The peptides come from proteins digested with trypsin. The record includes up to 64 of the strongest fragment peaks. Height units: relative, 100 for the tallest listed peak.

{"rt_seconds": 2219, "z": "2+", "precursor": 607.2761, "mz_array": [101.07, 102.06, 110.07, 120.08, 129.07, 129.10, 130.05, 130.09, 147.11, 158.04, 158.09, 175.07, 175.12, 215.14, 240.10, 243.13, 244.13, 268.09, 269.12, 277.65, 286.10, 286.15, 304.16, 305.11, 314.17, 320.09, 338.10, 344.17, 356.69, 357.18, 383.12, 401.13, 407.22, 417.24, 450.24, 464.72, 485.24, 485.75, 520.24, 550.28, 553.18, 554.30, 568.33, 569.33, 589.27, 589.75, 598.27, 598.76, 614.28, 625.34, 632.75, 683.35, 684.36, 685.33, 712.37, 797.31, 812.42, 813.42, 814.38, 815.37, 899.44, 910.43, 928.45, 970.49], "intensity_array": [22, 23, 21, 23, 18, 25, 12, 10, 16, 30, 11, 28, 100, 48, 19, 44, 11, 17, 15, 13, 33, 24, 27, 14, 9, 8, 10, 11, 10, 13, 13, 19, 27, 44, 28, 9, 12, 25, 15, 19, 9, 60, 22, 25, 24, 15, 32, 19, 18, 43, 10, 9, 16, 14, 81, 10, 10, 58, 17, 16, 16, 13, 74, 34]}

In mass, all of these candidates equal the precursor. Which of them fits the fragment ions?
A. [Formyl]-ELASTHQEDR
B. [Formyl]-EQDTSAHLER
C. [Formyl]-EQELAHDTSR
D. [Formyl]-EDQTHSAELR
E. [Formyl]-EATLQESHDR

Best fit: B

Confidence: very likely
Fragment matches: y1 +R at 175.12, y2 +E at 304.16, y3 +L at 417.24, y4 +H at 554.30, y5 +A at 625.34, y6 +S at 712.37, y6^2+ at 356.69, y7 +T at 813.42, y7^2+ at 407.22, y8 +D at 928.45, y8^2+ at 464.72, b1 +[Formyl]-E at 158.04, b2 +Q at 286.10, b3 +D at 401.13, b7 at 797.31, y1-NH3 at 158.09, y2-H2O at 286.15, y9-NH3^2+ at 520.24, b2-H2O at 268.09, b3-H2O at 383.12, a1 at 130.05, parent-H2O^2+ at 598.27, parent-NH3^2+ at 598.76, internal LE-CO at 215.14, internal LE at 243.13, Imm-Q at 101.07, Imm-E at 102.06, Imm-H at 110.07